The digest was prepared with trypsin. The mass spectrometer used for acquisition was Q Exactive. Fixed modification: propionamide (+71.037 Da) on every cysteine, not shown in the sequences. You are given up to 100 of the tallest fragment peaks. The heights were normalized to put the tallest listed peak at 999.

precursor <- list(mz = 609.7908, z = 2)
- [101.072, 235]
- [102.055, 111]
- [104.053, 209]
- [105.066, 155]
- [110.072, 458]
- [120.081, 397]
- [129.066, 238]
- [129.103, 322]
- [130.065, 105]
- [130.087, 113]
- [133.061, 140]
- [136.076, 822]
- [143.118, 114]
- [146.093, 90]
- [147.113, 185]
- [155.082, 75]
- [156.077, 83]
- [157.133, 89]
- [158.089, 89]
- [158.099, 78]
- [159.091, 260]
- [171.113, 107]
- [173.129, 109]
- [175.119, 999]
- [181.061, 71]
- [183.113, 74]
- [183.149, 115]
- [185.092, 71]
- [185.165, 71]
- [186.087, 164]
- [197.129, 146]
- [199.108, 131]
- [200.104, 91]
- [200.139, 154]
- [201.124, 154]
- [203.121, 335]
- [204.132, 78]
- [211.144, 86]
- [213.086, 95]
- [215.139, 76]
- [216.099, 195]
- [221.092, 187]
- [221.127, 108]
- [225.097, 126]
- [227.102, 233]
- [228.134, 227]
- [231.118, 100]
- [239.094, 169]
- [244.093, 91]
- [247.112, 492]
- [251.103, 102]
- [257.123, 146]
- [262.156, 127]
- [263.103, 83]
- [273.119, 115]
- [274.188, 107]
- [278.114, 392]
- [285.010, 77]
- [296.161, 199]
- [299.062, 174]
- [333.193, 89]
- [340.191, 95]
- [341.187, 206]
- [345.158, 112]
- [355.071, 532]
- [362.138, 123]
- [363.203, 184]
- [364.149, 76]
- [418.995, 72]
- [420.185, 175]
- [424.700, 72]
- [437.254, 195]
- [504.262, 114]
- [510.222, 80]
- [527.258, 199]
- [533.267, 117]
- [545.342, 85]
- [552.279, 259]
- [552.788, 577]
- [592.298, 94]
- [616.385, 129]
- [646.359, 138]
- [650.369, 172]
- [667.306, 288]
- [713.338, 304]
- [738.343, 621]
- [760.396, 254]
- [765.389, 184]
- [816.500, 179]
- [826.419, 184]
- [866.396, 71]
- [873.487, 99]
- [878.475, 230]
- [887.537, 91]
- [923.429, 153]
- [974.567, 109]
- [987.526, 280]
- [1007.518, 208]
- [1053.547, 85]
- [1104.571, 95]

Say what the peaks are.
101.072: Imm-Q, 136.076: Imm-Y, 175.119: y1+, 197.129: a2+, 257.123: internal-AGQ, 274.188: y2+, 296.161: b3+, 424.700: y7-H2O++, 437.254: y3+, 552.279: b6+, 667.306: b7+, 738.343: y6+, 866.396: y7+, 923.429: y8+

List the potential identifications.
[-17.0265]-QIAGQADDYVR
Assignment confidence: 99%

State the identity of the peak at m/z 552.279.
It is b6+ at m/z 552.279: the first 6 residues (QIAGQA), charge 1+.

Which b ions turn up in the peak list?
b3, b6 and b7.